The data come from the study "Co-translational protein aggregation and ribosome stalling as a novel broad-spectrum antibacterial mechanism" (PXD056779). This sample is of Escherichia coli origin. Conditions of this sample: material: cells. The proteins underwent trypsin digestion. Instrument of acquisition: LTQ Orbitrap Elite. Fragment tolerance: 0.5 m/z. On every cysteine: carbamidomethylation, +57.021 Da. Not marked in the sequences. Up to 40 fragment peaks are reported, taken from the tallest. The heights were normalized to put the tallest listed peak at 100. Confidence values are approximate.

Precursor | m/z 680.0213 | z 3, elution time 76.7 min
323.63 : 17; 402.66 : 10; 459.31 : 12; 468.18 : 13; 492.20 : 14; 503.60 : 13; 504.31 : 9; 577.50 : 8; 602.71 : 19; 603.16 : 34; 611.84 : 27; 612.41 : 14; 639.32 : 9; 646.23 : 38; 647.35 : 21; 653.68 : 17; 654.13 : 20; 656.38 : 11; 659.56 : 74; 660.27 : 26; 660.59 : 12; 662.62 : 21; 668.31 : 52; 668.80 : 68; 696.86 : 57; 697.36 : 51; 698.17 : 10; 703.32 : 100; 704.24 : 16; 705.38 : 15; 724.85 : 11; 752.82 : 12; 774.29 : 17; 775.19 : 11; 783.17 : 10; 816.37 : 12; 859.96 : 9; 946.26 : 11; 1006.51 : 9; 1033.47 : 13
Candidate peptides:
1. RHGLEQTIADTLGPGGIM[+15.9949]R (confidence 0.90)
Modifications: oxidation on M18; Chemical formula: C85H144N28O28S; Calculated mass: 2037.0426 Da; Precursor error: -0.2 ppm; Explained intensity: 54%; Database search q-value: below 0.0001; From protein: Alpha-galactosidase (melA, P06720); Protein positions: 104-122; Organism: Escherichia coli; Neutral mass: 2037.042 Da; Order taken from the database: R1-Q6, T7-I8, D10-T11, P14-G15, G16-R19
Peak labels:
y6 2+	323.63
b8 2+	468.18
y4	492.20
b9 2+	503.60
b11 2+	611.84
y6	646.23
y6 M+1	647.35
y13 2+	659.56
b12 2+	668.80
b13 2+	696.86
y7	703.32
y7 M+1	704.24
b15 2+	774.29
y8	816.37
b9	1006.51